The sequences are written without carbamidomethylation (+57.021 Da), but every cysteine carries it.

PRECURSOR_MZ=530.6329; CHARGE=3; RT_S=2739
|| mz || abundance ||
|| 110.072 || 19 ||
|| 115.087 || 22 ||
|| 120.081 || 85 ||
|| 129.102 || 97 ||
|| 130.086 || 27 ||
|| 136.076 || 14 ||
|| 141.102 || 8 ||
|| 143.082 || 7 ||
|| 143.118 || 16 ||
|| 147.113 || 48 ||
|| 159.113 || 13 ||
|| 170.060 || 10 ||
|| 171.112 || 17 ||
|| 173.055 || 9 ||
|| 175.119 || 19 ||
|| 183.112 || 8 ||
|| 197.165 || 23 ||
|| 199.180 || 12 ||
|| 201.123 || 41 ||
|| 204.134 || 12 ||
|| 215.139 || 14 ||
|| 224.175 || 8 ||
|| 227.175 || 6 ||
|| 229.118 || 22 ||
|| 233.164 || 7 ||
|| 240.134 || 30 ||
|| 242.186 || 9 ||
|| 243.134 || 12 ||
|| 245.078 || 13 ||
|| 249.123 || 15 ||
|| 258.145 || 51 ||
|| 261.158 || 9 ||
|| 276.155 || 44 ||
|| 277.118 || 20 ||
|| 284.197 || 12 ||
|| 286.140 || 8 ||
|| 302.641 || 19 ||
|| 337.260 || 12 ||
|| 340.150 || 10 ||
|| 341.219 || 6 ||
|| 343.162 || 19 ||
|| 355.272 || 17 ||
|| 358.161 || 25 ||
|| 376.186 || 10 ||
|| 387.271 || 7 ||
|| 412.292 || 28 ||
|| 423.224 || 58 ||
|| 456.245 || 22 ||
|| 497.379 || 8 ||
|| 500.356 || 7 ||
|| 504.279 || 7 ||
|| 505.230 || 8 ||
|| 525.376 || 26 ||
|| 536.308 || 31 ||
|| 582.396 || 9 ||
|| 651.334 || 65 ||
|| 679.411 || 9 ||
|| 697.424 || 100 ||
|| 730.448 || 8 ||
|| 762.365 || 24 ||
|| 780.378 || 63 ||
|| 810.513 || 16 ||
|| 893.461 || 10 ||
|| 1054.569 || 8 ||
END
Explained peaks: 147.113 -> y1+ +K, 276.155 -> y2+ +E, 423.224 -> y3+ +F, 536.308 -> y4+ +L, 651.334 -> y5+ +D, 780.378 -> y6+ +E, 893.461 -> y7+ +L, 242.186 -> b2+ +KL, 355.272 -> b3+ +L, 412.292 -> b4+ +G, 525.376 -> b5+ +L, 582.396 -> b6+ +G, 697.424 -> b7+ +D, 810.513 -> b8+ +L, 1054.569 -> b10+ +ED, 129.102 -> y1-H2O+, 130.086 -> y1-NH3+, 258.145 -> y2-H2O+, 762.365 -> y6-H2O+, 224.175 -> b2-H2O+, 337.260 -> b3-H2O+, 679.411 -> b7-H2O+, 497.379 -> a5+, 143.118 -> int LG-CO, 171.112 -> int LG, 173.055 -> int GD, 199.180 -> int LL-CO, 201.123 -> int DL-CO, 215.139 -> int LE-CO, 227.175 -> int LL, 229.118 -> int DL, 233.164 -> int LF-CO, 243.134 -> int LE, 245.078 -> int ED, 249.123 -> int FE-CO, 261.158 -> int LF, 277.118 -> int FE, 284.197 -> int LLG, 286.140 -> int LGD, 340.150 -> int DLE-H2O, 341.219 -> int LGLG, 343.162 -> int GLGD, 358.161 -> int DLE, 376.186 -> int DLF, 505.230 -> int EDLF, 120.081 -> imm. F
Best candidate: KLLGLGDLEDLFEK
Certainty: confident, 99%
Chemical formula: C73H120N16O23; Calculated monoisotopic mass: 1588.8712 Da; Error: +3.5 ppm; Intensity explained: 82%; Cleavages seen: 12 of 13; Protein match: Signal recognition particle 54 kDa protein (EmuJ_000163100, A0A087W017); Location: 293-306; Taxon: Echinococcus multilocularis

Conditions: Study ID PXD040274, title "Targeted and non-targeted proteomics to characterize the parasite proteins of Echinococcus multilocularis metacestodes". Sample source (organism): Echinococcus multilocularis. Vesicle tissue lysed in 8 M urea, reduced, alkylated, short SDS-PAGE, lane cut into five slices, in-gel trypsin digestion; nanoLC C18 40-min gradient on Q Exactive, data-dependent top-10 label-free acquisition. Conditions of this sample: material: metacestode vesicle tissue; method: nanoLC C18, Q Exactive, data-dependent label-free. Protease used: trypsin. The fragmentation method was HCD.